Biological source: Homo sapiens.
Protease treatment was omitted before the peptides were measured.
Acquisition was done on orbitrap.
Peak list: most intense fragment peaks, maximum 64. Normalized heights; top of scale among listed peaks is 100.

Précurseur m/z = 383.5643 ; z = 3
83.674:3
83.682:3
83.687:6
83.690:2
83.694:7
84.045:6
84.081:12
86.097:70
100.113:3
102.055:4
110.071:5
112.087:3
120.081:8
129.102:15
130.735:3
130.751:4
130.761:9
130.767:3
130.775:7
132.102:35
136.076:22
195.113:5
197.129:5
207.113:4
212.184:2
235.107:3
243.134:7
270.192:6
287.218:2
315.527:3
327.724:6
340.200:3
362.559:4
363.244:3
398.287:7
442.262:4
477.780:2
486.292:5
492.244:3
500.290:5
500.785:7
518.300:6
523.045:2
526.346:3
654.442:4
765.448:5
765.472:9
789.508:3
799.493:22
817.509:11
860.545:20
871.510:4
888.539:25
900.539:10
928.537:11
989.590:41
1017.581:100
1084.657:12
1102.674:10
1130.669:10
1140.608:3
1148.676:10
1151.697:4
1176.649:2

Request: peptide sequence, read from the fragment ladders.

Precursor at m/z 383.5643 and 3+, hence neutral mass 1147.671 Da.

With a proton (1.007) as the starting point, the b ladder from the N-terminus reads:
b2 270.192: +269.185 = a gap that may be L/I + R (this step gives no order)
b3 398.287: +128.095 = K
b4 526.346: +128.059 = Q
b5 654.442: +128.096 = K
b6 817.509: +163.067 = Y
b7 888.539: +71.030 = A
b8 1017.581: +129.042 = E
Beyond the last b ion, up to the whole peptide (MH+, less water): 113.09 = L/I

These singly charged ions give only part of the sequence: [269.185 Da]KQKYAEL. Each L may be isoleucine.

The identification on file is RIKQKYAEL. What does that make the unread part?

The gap of 269.185 is RI, calculated 269.185.
Whole peptide: calculated 1147.671 Da, measured 1147.671.

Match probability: 99%
Assignments:
m/z 132.102: y1
m/z 270.192: b2
m/z 398.287: b3
m/z 526.346: b4
m/z 654.442: b5
m/z 327.724: b5^2
m/z 817.509: b6
m/z 888.539: b7
m/z 1017.581: b8
m/z 243.134: y2-H2O
m/z 799.493: b6-H2O
m/z 871.510: b7-NH3
m/z 500.290: b8-H2O^2
m/z 500.785: b8-NH3^2
m/z 789.508: a6
m/z 860.545: a7
m/z 989.590: a8
m/z 1148.676: precursor
m/z 207.113: int(YA-CO)
m/z 235.107: int(YA)
m/z 492.244: int(KYAE)
m/z 84.045: imm E-H2O
m/z 84.081: imm K-NH3
m/z 86.097: imm L/I
m/z 102.055: imm E
m/z 112.087: imm R-NH3
m/z 136.076: imm Y